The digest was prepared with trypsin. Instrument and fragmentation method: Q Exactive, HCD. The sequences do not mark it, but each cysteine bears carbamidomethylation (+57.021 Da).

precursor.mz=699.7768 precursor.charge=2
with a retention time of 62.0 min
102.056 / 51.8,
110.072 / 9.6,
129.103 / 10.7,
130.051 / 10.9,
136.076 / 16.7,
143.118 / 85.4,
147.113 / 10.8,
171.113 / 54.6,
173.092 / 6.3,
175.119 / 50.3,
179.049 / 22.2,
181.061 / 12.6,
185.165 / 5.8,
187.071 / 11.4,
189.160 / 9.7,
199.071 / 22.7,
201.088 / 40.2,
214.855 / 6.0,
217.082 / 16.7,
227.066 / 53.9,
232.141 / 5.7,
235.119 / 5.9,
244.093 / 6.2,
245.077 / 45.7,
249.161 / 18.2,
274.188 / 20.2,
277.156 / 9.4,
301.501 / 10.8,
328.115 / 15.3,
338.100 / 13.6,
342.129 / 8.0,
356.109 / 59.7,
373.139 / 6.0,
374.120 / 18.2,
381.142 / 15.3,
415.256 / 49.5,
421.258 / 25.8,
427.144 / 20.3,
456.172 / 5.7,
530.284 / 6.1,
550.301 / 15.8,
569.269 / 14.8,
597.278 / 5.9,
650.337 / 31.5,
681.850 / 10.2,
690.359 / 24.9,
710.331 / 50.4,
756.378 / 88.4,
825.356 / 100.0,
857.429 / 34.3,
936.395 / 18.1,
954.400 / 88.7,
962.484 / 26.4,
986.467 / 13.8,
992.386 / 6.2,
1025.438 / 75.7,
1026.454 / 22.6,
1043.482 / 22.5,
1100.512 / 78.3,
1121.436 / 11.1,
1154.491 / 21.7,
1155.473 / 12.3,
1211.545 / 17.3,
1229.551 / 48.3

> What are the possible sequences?
EDEAEDCEFVR
Confidence: confident, 99%

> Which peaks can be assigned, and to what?
y1 +R = 175.119, y2 +V = 274.188, y3 +F = 421.258, y4 +E = 550.301, y5 +C = 710.331, y6 +D = 825.356, y7 +E = 954.400, y8 +A = 1025.438, y9 +E = 1154.491, b2 +ED = 245.077, b3 +E = 374.120, y7-H2O = 936.395, b2-H2O = 227.066, b3-H2O = 356.109, b4-H2O = 427.144, a1 = 102.056, a2 = 217.082, int(EA-CO) = 173.092, int(EA) = 201.088